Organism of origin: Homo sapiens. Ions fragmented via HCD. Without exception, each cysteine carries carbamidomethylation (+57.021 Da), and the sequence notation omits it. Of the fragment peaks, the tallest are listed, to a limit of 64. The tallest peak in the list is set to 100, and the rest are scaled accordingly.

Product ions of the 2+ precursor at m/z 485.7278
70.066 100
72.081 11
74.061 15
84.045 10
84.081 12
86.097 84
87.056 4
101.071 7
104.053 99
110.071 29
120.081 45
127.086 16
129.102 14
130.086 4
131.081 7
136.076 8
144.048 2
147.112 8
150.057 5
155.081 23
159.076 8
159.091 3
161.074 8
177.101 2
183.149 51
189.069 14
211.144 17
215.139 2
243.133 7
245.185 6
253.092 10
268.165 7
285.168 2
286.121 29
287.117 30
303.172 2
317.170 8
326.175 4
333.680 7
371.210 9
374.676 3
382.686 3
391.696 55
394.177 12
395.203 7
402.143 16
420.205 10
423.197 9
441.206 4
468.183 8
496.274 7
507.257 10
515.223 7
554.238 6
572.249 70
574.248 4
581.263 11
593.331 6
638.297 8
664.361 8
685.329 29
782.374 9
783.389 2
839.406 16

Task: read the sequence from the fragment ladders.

From precursor m/z 485.7278 and charge 2+, the neutral mass comes to 969.441 Da.

y series, C-terminal residue first, counted from water plus a proton (19.018):
y1 150.057: +131.039 = M
y2 287.117: +137.060 = H
y3 402.143: +115.026 = D
y4 515.223: +113.080 = L/I
y5 572.249: +57.026 = G
y6 685.329: +113.080 = L/I
y7 782.374: +97.045 = P
y8 839.406: +57.032 = G
MH+ exceeds the last y ion by 131.04, corresponding to M

Reading the b ions from the N-terminus, with a proton (1.007) as the start:
b2 189.069: +188.062 = a gap (could be G + M, or S + T, in either order)
b3 286.121: +97.052 = P

Sequence matched: MGPLGLDHM (theoretical mass 969.441 Da). Telling L from I takes more than these masses.

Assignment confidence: confident
Identified fragments: 70.066 is immonium P | 86.097 is immonium L/I | 104.053 is immonium M | 110.071 is immonium H | 127.086 is int GP-CO | 150.057 is y1 | 155.081 is int GP | 161.074 is a2 | 183.149 is int PL-CO | 189.069 is b2 | 211.144 is int PL | 253.092 is int DH | 268.165 is int GPL | 286.121 is b3 | 287.117 is y2 | 382.686 is y7-H2O++ | 391.696 is y7++ | 402.143 is y3 | 420.205 is y8++ | 423.197 is int GLDH | 496.274 is int PLGLD | 515.223 is y4 | 554.238 is y5-H2O | 572.249 is y5 | 685.329 is y6 | 782.374 is y7 | 839.406 is y8